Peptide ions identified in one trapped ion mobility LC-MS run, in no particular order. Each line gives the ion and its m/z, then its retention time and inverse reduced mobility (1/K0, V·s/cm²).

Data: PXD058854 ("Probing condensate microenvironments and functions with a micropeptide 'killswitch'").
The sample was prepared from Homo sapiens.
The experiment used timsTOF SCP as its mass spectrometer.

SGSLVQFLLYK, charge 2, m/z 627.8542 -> 1/K0 0.901, RT 52.4 min
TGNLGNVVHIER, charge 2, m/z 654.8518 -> 1/K0 1.000, RT 26.0 min
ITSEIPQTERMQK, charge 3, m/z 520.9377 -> 1/K0 0.768, RT 19.4 min
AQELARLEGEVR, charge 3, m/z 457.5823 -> 1/K0 0.771, RT 26.8 min
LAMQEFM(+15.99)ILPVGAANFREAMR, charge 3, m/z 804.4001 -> 1/K0 1.083, RT 53.2 min
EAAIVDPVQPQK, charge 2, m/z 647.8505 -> 1/K0 0.939, RT 26.1 min
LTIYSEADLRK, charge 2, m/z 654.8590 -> 1/K0 0.992, RT 27.3 min
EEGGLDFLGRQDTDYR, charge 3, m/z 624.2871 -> 1/K0 0.844, RT 35.6 min
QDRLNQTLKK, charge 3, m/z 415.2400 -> 1/K0 0.700, RT 11.8 min
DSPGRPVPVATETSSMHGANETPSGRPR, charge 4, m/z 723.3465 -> 1/K0 0.968, RT 19.5 min
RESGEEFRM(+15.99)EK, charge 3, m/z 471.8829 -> 1/K0 0.791, RT 14.1 min
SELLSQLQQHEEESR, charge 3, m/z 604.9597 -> 1/K0 0.855, RT 29.5 min
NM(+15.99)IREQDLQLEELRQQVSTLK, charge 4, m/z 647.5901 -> 1/K0 0.935, RT 39.6 min
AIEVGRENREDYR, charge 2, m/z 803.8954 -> 1/K0 1.055, RT 14.1 min
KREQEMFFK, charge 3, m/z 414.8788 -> 1/K0 0.754, RT 19.6 min
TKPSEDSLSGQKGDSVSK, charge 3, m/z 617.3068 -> 1/K0 0.871, RT 11.9 min
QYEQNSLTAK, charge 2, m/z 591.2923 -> 1/K0 0.944, RT 14.4 min
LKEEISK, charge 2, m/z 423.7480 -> 1/K0 0.772, RT 11.6 min
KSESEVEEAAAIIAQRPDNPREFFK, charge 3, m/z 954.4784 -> 1/K0 1.147, RT 41.9 min
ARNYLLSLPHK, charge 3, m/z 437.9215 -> 1/K0 0.731, RT 27.9 min
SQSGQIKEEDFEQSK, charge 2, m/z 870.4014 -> 1/K0 1.082, RT 16.5 min
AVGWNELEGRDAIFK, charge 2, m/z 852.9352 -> 1/K0 1.117, RT 40.1 min
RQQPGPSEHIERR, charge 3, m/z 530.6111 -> 1/K0 0.833, RT 11.0 min
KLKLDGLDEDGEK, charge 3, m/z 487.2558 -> 1/K0 0.788, RT 21.5 min
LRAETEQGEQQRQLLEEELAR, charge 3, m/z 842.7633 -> 1/K0 0.973, RT 30.8 min
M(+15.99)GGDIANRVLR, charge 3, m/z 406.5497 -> 1/K0 0.749, RT 26.1 min
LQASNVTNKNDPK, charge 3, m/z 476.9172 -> 1/K0 0.801, RT 11.7 min
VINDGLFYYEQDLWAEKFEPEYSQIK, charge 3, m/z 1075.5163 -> 1/K0 1.099, RT 56.1 min
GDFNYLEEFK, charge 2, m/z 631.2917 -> 1/K0 0.933, RT 37.9 min
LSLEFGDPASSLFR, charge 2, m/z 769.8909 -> 1/K0 1.037, RT 53.5 min
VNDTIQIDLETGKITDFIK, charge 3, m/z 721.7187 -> 1/K0 0.971, RT 50.6 min
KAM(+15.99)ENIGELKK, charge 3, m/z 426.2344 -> 1/K0 0.704, RT 12.6 min
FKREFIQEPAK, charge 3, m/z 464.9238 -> 1/K0 0.807, RT 18.1 min
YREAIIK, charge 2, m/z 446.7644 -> 1/K0 0.814, RT 16.7 min
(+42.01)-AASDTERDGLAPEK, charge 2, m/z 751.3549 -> 1/K0 1.031, RT 18.1 min
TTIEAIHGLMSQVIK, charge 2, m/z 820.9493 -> 1/K0 1.113, RT 46.7 min
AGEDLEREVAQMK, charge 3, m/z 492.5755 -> 1/K0 0.801, RT 29.0 min
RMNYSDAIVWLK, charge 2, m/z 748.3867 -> 1/K0 1.059, RT 41.3 min
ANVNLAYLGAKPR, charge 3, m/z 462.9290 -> 1/K0 0.800, RT 29.0 min
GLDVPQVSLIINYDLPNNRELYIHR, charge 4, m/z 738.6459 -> 1/K0 0.939, RT 53.3 min
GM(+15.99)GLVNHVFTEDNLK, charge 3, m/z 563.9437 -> 1/K0 0.808, RT 32.4 min
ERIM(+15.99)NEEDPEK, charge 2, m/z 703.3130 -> 1/K0 0.947, RT 11.5 min
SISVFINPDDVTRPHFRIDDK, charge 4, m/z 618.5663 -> 1/K0 0.875, RT 42.0 min
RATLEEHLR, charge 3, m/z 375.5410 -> 1/K0 0.720, RT 13.8 min